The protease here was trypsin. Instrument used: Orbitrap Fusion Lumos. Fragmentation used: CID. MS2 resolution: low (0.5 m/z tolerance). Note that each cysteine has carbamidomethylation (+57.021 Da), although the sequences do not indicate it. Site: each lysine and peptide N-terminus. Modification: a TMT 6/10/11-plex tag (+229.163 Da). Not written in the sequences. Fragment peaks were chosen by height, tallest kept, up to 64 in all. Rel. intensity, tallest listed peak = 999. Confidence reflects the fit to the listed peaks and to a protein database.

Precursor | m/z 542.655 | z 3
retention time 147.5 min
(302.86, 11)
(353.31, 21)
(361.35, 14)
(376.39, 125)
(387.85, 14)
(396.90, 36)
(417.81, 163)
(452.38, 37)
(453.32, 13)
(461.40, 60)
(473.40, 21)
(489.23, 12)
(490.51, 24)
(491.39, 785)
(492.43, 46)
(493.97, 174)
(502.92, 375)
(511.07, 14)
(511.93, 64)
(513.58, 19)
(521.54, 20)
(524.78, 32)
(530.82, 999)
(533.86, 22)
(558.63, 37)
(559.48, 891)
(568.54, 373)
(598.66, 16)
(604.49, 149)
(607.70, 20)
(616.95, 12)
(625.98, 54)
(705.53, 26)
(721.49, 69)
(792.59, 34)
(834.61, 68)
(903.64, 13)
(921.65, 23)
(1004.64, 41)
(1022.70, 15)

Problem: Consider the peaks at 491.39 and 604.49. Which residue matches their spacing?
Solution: Taking the difference yields 113.10, in agreement with leucine or isoleucine (L/I), residue mass 113.08.

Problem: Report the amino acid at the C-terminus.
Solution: Lysine, symbol K.

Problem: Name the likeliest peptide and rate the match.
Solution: {"SLGAYISTLDK": "99%"}

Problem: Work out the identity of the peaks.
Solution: 559.48 [b9-18^2+], 491.39 [y2], 502.92 [b8-18^2+], 568.54 [b9^2+], 417.81 [b6^2+], 604.49 [y3], 376.39 [y1], 721.49 [b5], 834.61 [b6], 511.93 [b8^2+], 461.40 [b7^2+], 625.98 [b10^2+], 492.43 [y2 13C], 1004.64 [b8-18], 452.38 [b7-18^2+], 396.90 [y5^2+], 792.59 [y5], 705.53 [y4], 921.65 [b7], 353.31 [y4^2+], 473.40 [y2-18], 1022.70 [b8]

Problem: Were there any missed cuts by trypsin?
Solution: No missed sites.

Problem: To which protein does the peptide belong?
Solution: Pyridoxal-dependent decarboxylase domain-containing protein 1 (PDXDC1, Q6P996), residues 97 to 107.

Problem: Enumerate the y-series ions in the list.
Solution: y1, y2, y3, y4 and y5.

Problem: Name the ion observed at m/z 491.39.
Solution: The peak at m/z 491.39 is y2: the last 2 residues (DK), charge 1+.